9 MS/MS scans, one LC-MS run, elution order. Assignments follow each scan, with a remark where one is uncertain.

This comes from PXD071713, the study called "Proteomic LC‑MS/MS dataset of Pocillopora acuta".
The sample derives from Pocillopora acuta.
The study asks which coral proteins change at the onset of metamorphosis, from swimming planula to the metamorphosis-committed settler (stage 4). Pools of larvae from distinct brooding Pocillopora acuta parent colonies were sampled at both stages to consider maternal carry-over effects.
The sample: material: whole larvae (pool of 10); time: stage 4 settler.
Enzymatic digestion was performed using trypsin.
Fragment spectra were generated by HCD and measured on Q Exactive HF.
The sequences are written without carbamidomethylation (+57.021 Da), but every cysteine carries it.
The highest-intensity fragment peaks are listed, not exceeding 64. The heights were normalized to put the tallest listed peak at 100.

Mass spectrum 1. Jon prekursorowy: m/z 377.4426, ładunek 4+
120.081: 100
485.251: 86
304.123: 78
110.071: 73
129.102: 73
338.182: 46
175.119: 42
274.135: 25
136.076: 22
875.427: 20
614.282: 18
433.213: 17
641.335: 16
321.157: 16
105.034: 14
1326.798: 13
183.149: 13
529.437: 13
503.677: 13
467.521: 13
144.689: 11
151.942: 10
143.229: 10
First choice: KFSMHPHGVFYR at M+1, probability 0.90
Chemical formula: C71H100N20O15S
Fragment annotation:
120.081: 100 "F immonium"
485.251: 86 "y3"
304.123: 78 "unassigned"
110.071: 73 "H immonium"
129.102: 73 "unassigned"
338.182: 46 "y2"
175.119: 42 "y1"
274.135: 25 "unassigned"
136.076: 22 "Y immonium"
875.427: 20 "unassigned"
614.282: 18 "b5-NH3"
433.213: 17 "b7^2+"
641.335: 16 "y5"
321.157: 16 "y2-NH3"
105.034: 14 "unassigned"
1326.798: 13 "unassigned"
183.149: 13 "unassigned"
529.437: 13 "unassigned"
503.677: 13 "unassigned"
467.521: 13 "unassigned"
144.689: 11 "unassigned"
151.942: 10 "unassigned"
143.229: 10 "unassigned"

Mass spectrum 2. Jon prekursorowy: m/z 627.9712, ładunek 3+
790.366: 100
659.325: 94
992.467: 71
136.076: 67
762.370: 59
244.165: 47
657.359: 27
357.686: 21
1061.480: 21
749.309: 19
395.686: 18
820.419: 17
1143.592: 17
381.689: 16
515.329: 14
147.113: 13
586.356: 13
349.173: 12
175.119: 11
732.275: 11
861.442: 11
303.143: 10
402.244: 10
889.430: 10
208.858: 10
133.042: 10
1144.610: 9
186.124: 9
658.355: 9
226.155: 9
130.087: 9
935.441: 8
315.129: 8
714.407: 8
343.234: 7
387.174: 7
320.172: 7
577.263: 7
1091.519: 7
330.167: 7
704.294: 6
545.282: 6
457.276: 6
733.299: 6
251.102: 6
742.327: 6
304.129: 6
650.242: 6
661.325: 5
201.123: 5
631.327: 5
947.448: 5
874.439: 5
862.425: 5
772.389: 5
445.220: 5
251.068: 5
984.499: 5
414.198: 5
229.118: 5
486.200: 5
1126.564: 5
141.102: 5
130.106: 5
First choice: YRPAGNMVGDYAENVPK at M+1, probability 0.99
Chemical formula: C82H125N23O26S
Fragment annotation:
790.366: 100 "b7"
659.325: 94 "b6"
992.467: 71 "y9"
136.076: 67 "Y immonium"
762.370: 59 "a7"
244.165: 47 "y2"
657.359: 27 "y6"
357.686: 21 "unassigned"
1061.480: 21 "b10"
749.309: 19 "unassigned"
395.686: 18 "b7^2+"
820.419: 17 "y7"
1143.592: 17 "unassigned"
381.689: 16 "unassigned"
515.329: 14 "unassigned"
147.113: 13 "y1"
586.356: 13 "unassigned"
349.173: 12 "unassigned"
175.119: 11 "unassigned"
732.275: 11 "unassigned"
861.442: 11 "a8"
303.143: 10 "b2-NH3"
402.244: 10 "unassigned"
889.430: 10 "b8"
208.858: 10 "unassigned"
133.042: 10 "unassigned"
1144.610: 9 "unassigned"
186.124: 9 "unassigned"
658.355: 9 "unassigned"
226.155: 9 "y2-H2O"
130.087: 9 "y1-NH3"
935.441: 8 "y8"
315.129: 8 "internal AEN"
714.407: 8 "unassigned"
343.234: 7 "y3"
387.174: 7 "b7-NH3^2+"
320.172: 7 "b2"
577.263: 7 "unassigned"
1091.519: 7 "unassigned"
330.167: 7 "b6^2+"
704.294: 6 "unassigned"
545.282: 6 "b5"
457.276: 6 "y4"
733.299: 6 "unassigned"
251.102: 6 "unassigned"
742.327: 6 "unassigned"
304.129: 6 "unassigned"
650.242: 6 "unassigned"
661.325: 5 "unassigned"
201.123: 5 "unassigned"
631.327: 5 "a6"
947.448: 5 "unassigned"
874.439: 5 "unassigned"
862.425: 5 "unassigned"
772.389: 5 "unassigned"
445.220: 5 "b8^2+"
251.068: 5 "unassigned"
984.499: 5 "unassigned"
414.198: 5 "internal AENV"
229.118: 5 "unassigned"
486.200: 5 "unassigned"
1126.564: 5 "unassigned"
141.102: 5 "unassigned"
130.106: 5 "unassigned"

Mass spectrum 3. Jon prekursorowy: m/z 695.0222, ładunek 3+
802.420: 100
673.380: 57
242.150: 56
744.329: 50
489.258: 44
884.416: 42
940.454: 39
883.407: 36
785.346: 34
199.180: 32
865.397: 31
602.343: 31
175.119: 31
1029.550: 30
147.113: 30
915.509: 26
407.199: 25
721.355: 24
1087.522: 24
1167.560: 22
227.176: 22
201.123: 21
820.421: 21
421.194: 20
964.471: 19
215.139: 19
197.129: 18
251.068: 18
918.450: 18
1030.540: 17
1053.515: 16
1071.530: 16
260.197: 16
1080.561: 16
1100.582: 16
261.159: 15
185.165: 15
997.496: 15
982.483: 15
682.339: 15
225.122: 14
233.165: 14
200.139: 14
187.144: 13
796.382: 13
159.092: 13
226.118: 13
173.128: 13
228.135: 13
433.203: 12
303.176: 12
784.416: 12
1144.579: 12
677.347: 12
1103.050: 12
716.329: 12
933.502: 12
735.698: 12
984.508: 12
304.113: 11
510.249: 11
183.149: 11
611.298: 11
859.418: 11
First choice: AMGHLTAGGSVANIEAIWAGR at M+1, probability 0.99
Chemical formula: C90H144N28O27S
Fragment annotation:
802.420: 100 "y7"
673.380: 57 "y6"
242.150: 56 "unassigned"
744.329: 50 "unassigned"
489.258: 44 "y4"
884.416: 42 "b10 isotope"
940.454: 39 "unassigned"
883.407: 36 "b10"
785.346: 34 "unassigned"
199.180: 32 "unassigned"
865.397: 31 "b10-H2O"
602.343: 31 "y5"
175.119: 31 "y1"
1029.550: 30 "y9"
147.113: 30 "unassigned"
915.509: 26 "y8"
407.199: 25 "unassigned"
721.355: 24 "b8-H2O"
1087.522: 24 "unassigned"
1167.560: 22 "b13"
227.176: 22 "unassigned"
201.123: 21 "unassigned"
820.421: 21 "unassigned"
421.194: 20 "unassigned"
964.471: 19 "b11-H2O"
215.139: 19 "internal LT"
197.129: 18 "internal LT-H2O"
251.068: 18 "unassigned"
918.450: 18 "unassigned"
1030.540: 17 "unassigned"
1053.515: 16 "b12"
1071.530: 16 "unassigned"
260.197: 16 "unassigned"
1080.561: 16 "unassigned"
1100.582: 16 "y10"
261.159: 15 "unassigned"
185.165: 15 "unassigned"
997.496: 15 "y20-NH3^2+"
982.483: 15 "b11"
682.339: 15 "b7"
225.122: 14 "unassigned"
233.165: 14 "unassigned"
200.139: 14 "internal NI-CO"
187.144: 13 "internal LT-CO"
796.382: 13 "b9"
159.092: 13 "W immonium"
226.118: 13 "unassigned"
173.128: 13 "unassigned"
228.135: 13 "internal NI"
433.203: 12 "b10-H2O^2+"
303.176: 12 "y3"
784.416: 12 "y7-H2O"
1144.579: 12 "unassigned"
677.347: 12 "unassigned"
1103.050: 12 "unassigned"
716.329: 12 "unassigned"
933.502: 12 "unassigned"
735.698: 12 "unassigned"
984.508: 12 "unassigned"
304.113: 11 "unassigned"
510.249: 11 "b5"
183.149: 11 "unassigned"
611.298: 11 "b6"
859.418: 11 "unassigned"

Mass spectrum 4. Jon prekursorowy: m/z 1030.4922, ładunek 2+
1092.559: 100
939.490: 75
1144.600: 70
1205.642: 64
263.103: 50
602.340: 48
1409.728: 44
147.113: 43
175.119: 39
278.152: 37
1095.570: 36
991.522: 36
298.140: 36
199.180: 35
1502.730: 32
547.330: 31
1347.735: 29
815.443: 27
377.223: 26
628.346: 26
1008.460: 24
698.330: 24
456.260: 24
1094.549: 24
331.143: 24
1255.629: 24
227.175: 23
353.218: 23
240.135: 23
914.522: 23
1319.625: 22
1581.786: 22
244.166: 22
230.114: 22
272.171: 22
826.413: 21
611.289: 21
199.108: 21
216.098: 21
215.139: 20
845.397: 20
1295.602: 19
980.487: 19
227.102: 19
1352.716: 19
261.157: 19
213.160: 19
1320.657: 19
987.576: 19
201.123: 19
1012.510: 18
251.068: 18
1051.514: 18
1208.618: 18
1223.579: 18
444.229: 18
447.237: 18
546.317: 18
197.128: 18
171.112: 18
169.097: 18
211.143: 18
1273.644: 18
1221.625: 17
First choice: FDTNGDGFITSDELGLVMK at M+1, probability 0.90 or FDTN(deam)GDGFITSDELGLVMK, probability 0.10
The 1 Da shift has two readings: isotope or deamidation.
Chemical formula: C90H139N21O32S
Fragment annotation (top candidate):
1092.559: 100 "y10"
939.490: 75 "unassigned"
1144.600: 70 "unassigned"
1205.642: 64 "y11"
263.103: 50 "b2"
602.340: 48 "unassigned"
1409.728: 44 "y13"
147.113: 43 "y1"
175.119: 39 "unassigned"
278.152: 37 "y2"
1095.570: 36 "unassigned"
991.522: 36 "y9"
298.140: 36 "unassigned"
199.180: 35 "unassigned"
1502.730: 32 "unassigned"
547.330: 31 "y5"
1347.735: 29 "unassigned"
815.443: 27 "unassigned"
377.223: 26 "y3"
628.346: 26 "unassigned"
1008.460: 24 "unassigned"
698.330: 24 "unassigned"
456.260: 24 "unassigned"
1094.549: 24 "unassigned"
331.143: 24 "unassigned"
1255.629: 24 "unassigned"
227.175: 23 "unassigned"
353.218: 23 "unassigned"
240.135: 23 "unassigned"
914.522: 23 "unassigned"
1319.625: 22 "unassigned"
1581.786: 22 "y15"
244.166: 22 "unassigned"
230.114: 22 "unassigned"
272.171: 22 "unassigned"
826.413: 21 "unassigned"
611.289: 21 "unassigned"
199.108: 21 "unassigned"
216.098: 21 "unassigned"
215.139: 20 "unassigned"
845.397: 20 "unassigned"
1295.602: 19 "unassigned"
980.487: 19 "unassigned"
227.102: 19 "unassigned"
1352.716: 19 "y12"
261.157: 19 "unassigned"
213.160: 19 "unassigned"
1320.657: 19 "unassigned"
987.576: 19 "unassigned"
201.123: 19 "unassigned"
1012.510: 18 "unassigned"
251.068: 18 "unassigned"
1051.514: 18 "unassigned"
1208.618: 18 "unassigned"
1223.579: 18 "unassigned"
444.229: 18 "unassigned"
447.237: 18 "unassigned"
546.317: 18 "unassigned"
197.128: 18 "unassigned"
171.112: 18 "unassigned"
169.097: 18 "unassigned"
211.143: 18 "unassigned"
1273.644: 18 "unassigned"
1221.625: 17 "unassigned"

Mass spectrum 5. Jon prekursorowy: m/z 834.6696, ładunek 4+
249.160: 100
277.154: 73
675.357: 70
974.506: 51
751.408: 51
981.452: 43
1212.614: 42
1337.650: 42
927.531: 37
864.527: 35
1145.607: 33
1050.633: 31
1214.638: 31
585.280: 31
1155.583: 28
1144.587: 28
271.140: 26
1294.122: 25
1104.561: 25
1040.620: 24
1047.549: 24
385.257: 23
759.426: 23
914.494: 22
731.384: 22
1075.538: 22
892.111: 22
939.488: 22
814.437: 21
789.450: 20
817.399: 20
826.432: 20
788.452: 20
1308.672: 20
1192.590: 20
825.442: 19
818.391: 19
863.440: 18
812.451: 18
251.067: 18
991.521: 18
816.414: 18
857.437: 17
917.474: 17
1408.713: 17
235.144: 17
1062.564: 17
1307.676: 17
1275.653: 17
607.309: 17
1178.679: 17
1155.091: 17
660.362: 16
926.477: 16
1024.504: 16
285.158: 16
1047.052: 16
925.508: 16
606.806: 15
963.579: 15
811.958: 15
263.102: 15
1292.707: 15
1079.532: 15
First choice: IYVGNLSYDTDNESLKICFDKVVEVVDAK at M+2, probability 0.80 or IYVGN(deam)LSYDTDNESLKICFDKVVEVVDAK at M+1, probability 0.05
The 1 Da shift has two readings: isotope or deamidation.
Fragment annotation (top candidate):
249.160: 100 "a2"
277.154: 73 "b2"
675.357: 70 "unassigned"
974.506: 51 "unassigned"
751.408: 51 "unassigned"
981.452: 43 "unassigned"
1212.614: 42 "y21^2+"
1337.650: 42 "b23^2+"
927.531: 37 "unassigned"
864.527: 35 "unassigned"
1145.607: 33 "unassigned"
1050.633: 31 "unassigned"
1214.638: 31 "unassigned"
585.280: 31 "unassigned"
1155.583: 28 "unassigned"
1144.587: 28 "unassigned"
271.140: 26 "internal VGN"
1294.122: 25 "y22^2+"
1104.561: 25 "y19^2+"
1040.620: 24 "unassigned"
1047.549: 24 "y18^2+ isotope"
385.257: 23 "unassigned"
759.426: 23 "y7"
914.494: 22 "unassigned"
731.384: 22 "unassigned"
1075.538: 22 "unassigned"
892.111: 22 "b23^3+"
939.488: 22 "unassigned"
814.437: 21 "unassigned"
789.450: 20 "unassigned"
817.399: 20 "unassigned"
826.432: 20 "unassigned"
788.452: 20 "unassigned"
1308.672: 20 "unassigned"
1192.590: 20 "unassigned"
825.442: 19 "y14^2+"
818.391: 19 "unassigned"
863.440: 18 "unassigned"
812.451: 18 "unassigned"
251.067: 18 "unassigned"
991.521: 18 "unassigned"
816.414: 18 "unassigned"
857.437: 17 "unassigned"
917.474: 17 "unassigned"
1408.713: 17 "y12"
235.144: 17 "unassigned"
1062.564: 17 "unassigned"
1307.676: 17 "unassigned"
1275.653: 17 "unassigned"
607.309: 17 "unassigned"
1178.679: 17 "unassigned"
1155.091: 17 "y20^2+"
660.362: 16 "b6"
926.477: 16 "unassigned"
1024.504: 16 "unassigned"
285.158: 16 "internal GNL"
1047.052: 16 "y18^2+"
925.508: 16 "y16^2+"
606.806: 15 "unassigned"
963.579: 15 "unassigned"
811.958: 15 "unassigned"
263.102: 15 "unassigned"
1292.707: 15 "unassigned"
1079.532: 15 "unassigned"

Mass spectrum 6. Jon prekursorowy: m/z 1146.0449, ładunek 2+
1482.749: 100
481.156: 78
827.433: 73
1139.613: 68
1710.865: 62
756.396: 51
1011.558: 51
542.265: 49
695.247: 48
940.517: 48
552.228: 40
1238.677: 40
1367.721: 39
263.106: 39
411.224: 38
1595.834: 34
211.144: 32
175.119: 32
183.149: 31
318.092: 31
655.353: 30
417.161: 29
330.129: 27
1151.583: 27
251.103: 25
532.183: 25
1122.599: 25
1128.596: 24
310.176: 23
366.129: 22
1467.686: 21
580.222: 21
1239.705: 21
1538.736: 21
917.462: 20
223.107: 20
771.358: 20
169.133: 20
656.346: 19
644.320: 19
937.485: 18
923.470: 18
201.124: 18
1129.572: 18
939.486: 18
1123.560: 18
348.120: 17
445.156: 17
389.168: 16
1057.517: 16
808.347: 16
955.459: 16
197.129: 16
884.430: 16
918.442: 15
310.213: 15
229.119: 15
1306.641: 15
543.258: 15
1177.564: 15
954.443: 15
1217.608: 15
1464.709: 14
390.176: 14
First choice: YSDDVDIDEVQALATLMTYK at M+1, probability 0.99
Chemical formula: C100H156N22O37S
Fragment annotation:
1482.749: 100 "y13"
481.156: 78 "b4"
827.433: 73 "y7"
1139.613: 68 "y10"
1710.865: 62 "y15"
756.396: 51 "y6"
1011.558: 51 "y9"
542.265: 49 "y4"
695.247: 48 "b6"
940.517: 48 "y8"
552.228: 40 "a5"
1238.677: 40 "y11"
1367.721: 39 "y12"
263.106: 39 "unassigned"
411.224: 38 "y3"
1595.834: 34 "y14"
211.144: 32 "unassigned"
175.119: 32 "unassigned"
183.149: 31 "unassigned"
318.092: 31 "internal SDD"
655.353: 30 "y5"
417.161: 29 "internal SDDV"
330.129: 27 "internal DDV"
1151.583: 27 "unassigned"
251.103: 25 "b2"
532.183: 25 "unassigned"
1122.599: 25 "unassigned"
1128.596: 24 "unassigned"
310.176: 23 "y2"
366.129: 22 "b3"
1467.686: 21 "unassigned"
580.222: 21 "b5"
1239.705: 21 "unassigned"
1538.736: 21 "unassigned"
917.462: 20 "unassigned"
223.107: 20 "a2"
771.358: 20 "unassigned"
169.133: 20 "unassigned"
656.346: 19 "unassigned"
644.320: 19 "unassigned"
937.485: 18 "unassigned"
923.470: 18 "unassigned"
201.124: 18 "internal DI-CO"
1129.572: 18 "unassigned"
939.486: 18 "unassigned"
1123.560: 18 "unassigned"
348.120: 17 "b3-H2O"
445.156: 17 "internal DDVD"
389.168: 16 "unassigned"
1057.517: 16 "unassigned"
808.347: 16 "unassigned"
955.459: 16 "unassigned"
197.129: 16 "unassigned"
884.430: 16 "unassigned"
918.442: 15 "unassigned"
310.213: 15 "unassigned"
229.119: 15 "internal DI"
1306.641: 15 "unassigned"
543.258: 15 "unassigned"
1177.564: 15 "unassigned"
954.443: 15 "unassigned"
1217.608: 15 "unassigned"
1464.709: 14 "unassigned"
390.176: 14 "unassigned"

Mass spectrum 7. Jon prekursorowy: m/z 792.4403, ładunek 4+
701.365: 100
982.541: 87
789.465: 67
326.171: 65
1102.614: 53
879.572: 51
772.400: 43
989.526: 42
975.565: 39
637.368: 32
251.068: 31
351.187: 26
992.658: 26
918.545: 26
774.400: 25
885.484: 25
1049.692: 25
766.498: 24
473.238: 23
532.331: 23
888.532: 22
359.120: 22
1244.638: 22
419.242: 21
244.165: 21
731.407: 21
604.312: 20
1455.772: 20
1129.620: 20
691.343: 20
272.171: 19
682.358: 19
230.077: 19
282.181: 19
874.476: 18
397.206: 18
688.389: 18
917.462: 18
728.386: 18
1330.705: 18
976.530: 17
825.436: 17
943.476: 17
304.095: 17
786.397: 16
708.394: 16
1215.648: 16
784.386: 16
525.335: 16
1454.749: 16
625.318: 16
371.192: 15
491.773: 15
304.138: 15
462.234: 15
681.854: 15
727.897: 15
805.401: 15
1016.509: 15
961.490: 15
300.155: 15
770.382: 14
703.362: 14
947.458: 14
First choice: LGVKPLASIIGFADASVAPIDFPIAPAAAM(ox)PK at M+2, probability 0.90
Chemical formula: C148H238N34O40S
Fragment annotation:
701.365: 100 "y7"
982.541: 87 "y10"
789.465: 67 "unassigned"
326.171: 65 "internal PID"
1102.614: 53 "unassigned"
879.572: 51 "b9"
772.400: 43 "y8"
989.526: 42 "unassigned"
975.565: 39 "unassigned"
637.368: 32 "y7-CH4SO"
251.068: 31 "unassigned"
351.187: 26 "y7^2+"
992.658: 26 "b10"
918.545: 26 "y10-CH4SO"
774.400: 25 "unassigned"
885.484: 25 "y9"
1049.692: 25 "unassigned"
766.498: 24 "unassigned"
473.238: 23 "internal PIDF"
532.331: 23 "unassigned"
888.532: 22 "unassigned"
359.120: 22 "unassigned"
1244.638: 22 "y12"
419.242: 21 "unassigned"
244.165: 21 "y2"
731.407: 21 "unassigned"
604.312: 20 "y6"
1455.772: 20 "unassigned"
1129.620: 20 "y11"
691.343: 20 "unassigned"
272.171: 19 "unassigned"
682.358: 19 "unassigned"
230.077: 19 "unassigned"
282.181: 19 "internal PLA"
874.476: 18 "unassigned"
397.206: 18 "internal APID"
688.389: 18 "unassigned"
917.462: 18 "unassigned"
728.386: 18 "unassigned"
1330.705: 18 "unassigned"
976.530: 17 "unassigned"
825.436: 17 "unassigned"
943.476: 17 "unassigned"
304.095: 17 "unassigned"
786.397: 16 "unassigned"
708.394: 16 "unassigned"
1215.648: 16 "unassigned"
784.386: 16 "unassigned"
525.335: 16 "b11^2+"
1454.749: 16 "y14"
625.318: 16 "unassigned"
371.192: 15 "unassigned"
491.773: 15 "y10^2+"
304.138: 15 "unassigned"
462.234: 15 "y4"
681.854: 15 "unassigned"
727.897: 15 "y14^2+"
805.401: 15 "unassigned"
1016.509: 15 "unassigned"
961.490: 15 "unassigned"
300.155: 15 "unassigned"
770.382: 14 "unassigned"
703.362: 14 "unassigned"
947.458: 14 "unassigned"

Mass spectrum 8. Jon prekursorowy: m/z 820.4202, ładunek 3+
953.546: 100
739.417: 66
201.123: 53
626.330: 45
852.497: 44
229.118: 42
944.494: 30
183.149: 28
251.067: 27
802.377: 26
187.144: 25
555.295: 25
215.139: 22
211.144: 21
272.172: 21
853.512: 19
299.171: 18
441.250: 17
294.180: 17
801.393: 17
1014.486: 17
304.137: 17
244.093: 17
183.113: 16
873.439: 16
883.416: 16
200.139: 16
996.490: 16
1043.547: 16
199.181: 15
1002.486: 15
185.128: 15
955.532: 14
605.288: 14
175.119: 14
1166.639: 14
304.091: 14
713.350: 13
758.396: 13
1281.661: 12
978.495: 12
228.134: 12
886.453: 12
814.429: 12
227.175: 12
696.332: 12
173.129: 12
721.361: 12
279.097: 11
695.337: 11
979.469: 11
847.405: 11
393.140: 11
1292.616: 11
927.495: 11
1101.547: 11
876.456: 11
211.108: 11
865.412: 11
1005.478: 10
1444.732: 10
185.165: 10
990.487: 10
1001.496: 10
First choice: EVIDQQSTLYDNVTIIANFFK at M+1, probability 0.98
Chemical formula: C112H172N26O36
Fragment annotation:
953.546: 100 "y8"
739.417: 66 "y6"
201.123: 53 "a2"
626.330: 45 "y5"
852.497: 44 "y7"
229.118: 42 "b2"
944.494: 30 "unassigned"
183.149: 28 "unassigned"
251.067: 27 "unassigned"
802.377: 26 "unassigned"
187.144: 25 "internal TL-CO"
555.295: 25 "y4"
215.139: 22 "internal TL"
211.144: 21 "unassigned"
272.172: 21 "unassigned"
853.512: 19 "unassigned"
299.171: 18 "internal IAN"
441.250: 17 "y3"
294.180: 17 "y2"
801.393: 17 "unassigned"
1014.486: 17 "unassigned"
304.137: 17 "unassigned"
244.093: 17 "internal DQ"
183.113: 16 "unassigned"
873.439: 16 "unassigned"
883.416: 16 "b8-H2O"
200.139: 16 "unassigned"
996.490: 16 "b9-H2O"
1043.547: 16 "unassigned"
199.181: 15 "internal II-CO"
1002.486: 15 "unassigned"
185.128: 15 "internal IA"
955.532: 14 "unassigned"
605.288: 14 "unassigned"
175.119: 14 "unassigned"
1166.639: 14 "y10"
304.091: 14 "unassigned"
713.350: 13 "b6"
758.396: 13 "unassigned"
1281.661: 12 "y11"
978.495: 12 "unassigned"
228.134: 12 "unassigned"
886.453: 12 "unassigned"
814.429: 12 "unassigned"
227.175: 12 "internal II"
696.332: 12 "b6-NH3"
173.129: 12 "unassigned"
721.361: 12 "unassigned"
279.097: 11 "internal YD"
695.337: 11 "b6-H2O"
979.469: 11 "unassigned"
847.405: 11 "unassigned"
393.140: 11 "internal YDN"
1292.616: 11 "b11"
927.495: 11 "unassigned"
1101.547: 11 "unassigned"
876.456: 11 "unassigned"
211.108: 11 "b2-H2O"
865.412: 11 "unassigned"
1005.478: 10 "unassigned"
1444.732: 10 "y12"
185.165: 10 "unassigned"
990.487: 10 "unassigned"
1001.496: 10 "unassigned"

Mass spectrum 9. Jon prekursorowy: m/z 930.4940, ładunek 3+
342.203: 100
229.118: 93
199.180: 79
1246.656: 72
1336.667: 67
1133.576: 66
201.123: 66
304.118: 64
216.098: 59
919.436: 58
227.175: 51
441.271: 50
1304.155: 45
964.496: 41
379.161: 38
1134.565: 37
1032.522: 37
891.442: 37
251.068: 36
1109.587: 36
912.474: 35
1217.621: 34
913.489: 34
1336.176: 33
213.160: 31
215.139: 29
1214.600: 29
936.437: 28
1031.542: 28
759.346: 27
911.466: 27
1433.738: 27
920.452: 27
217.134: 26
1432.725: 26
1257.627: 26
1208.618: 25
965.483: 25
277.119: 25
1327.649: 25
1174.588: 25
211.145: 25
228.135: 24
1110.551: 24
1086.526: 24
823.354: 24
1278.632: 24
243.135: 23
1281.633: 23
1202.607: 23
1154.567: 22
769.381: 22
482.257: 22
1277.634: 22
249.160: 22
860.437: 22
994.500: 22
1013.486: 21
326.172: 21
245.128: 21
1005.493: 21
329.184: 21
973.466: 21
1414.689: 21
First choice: LLESEGVEVLTSVSHTLYDIDEVIK at M+1, probability 0.60 or other, probability 0.40
Fragment annotation:
342.203: 100 "unassigned"
229.118: 93 "unassigned"
199.180: 79 "a2"
1246.656: 72 "unassigned"
1336.667: 67 "unassigned"
1133.576: 66 "unassigned"
201.123: 66 "unassigned"
304.118: 64 "unassigned"
216.098: 59 "unassigned"
919.436: 58 "unassigned"
227.175: 51 "b2"
441.271: 50 "unassigned"
1304.155: 45 "unassigned"
964.496: 41 "unassigned"
379.161: 38 "unassigned"
1134.565: 37 "unassigned"
1032.522: 37 "unassigned"
891.442: 37 "unassigned"
251.068: 36 "unassigned"
1109.587: 36 "unassigned"
912.474: 35 "unassigned"
1217.621: 34 "unassigned"
913.489: 34 "unassigned"
1336.176: 33 "unassigned"
213.160: 31 "unassigned"
215.139: 29 "unassigned"
1214.600: 29 "unassigned"
936.437: 28 "unassigned"
1031.542: 28 "unassigned"
759.346: 27 "unassigned"
911.466: 27 "unassigned"
1433.738: 27 "y12 isotope"
920.452: 27 "unassigned"
217.134: 26 "unassigned"
1432.725: 26 "y12"
1257.627: 26 "unassigned"
1208.618: 25 "y10"
965.483: 25 "unassigned"
277.119: 25 "unassigned"
1327.649: 25 "unassigned"
1174.588: 25 "unassigned"
211.145: 25 "unassigned"
228.135: 24 "unassigned"
1110.551: 24 "unassigned"
1086.526: 24 "unassigned"
823.354: 24 "unassigned"
1278.632: 24 "unassigned"
243.135: 23 "unassigned"
1281.633: 23 "y23^2+"
1202.607: 23 "unassigned"
1154.567: 22 "unassigned"
769.381: 22 "unassigned"
482.257: 22 "unassigned"
1277.634: 22 "unassigned"
249.160: 22 "unassigned"
860.437: 22 "y15^2+"
994.500: 22 "y8"
1013.486: 21 "unassigned"
326.172: 21 "unassigned"
245.128: 21 "unassigned"
1005.493: 21 "unassigned"
329.184: 21 "unassigned"
973.466: 21 "unassigned"
1414.689: 21 "y12-H2O"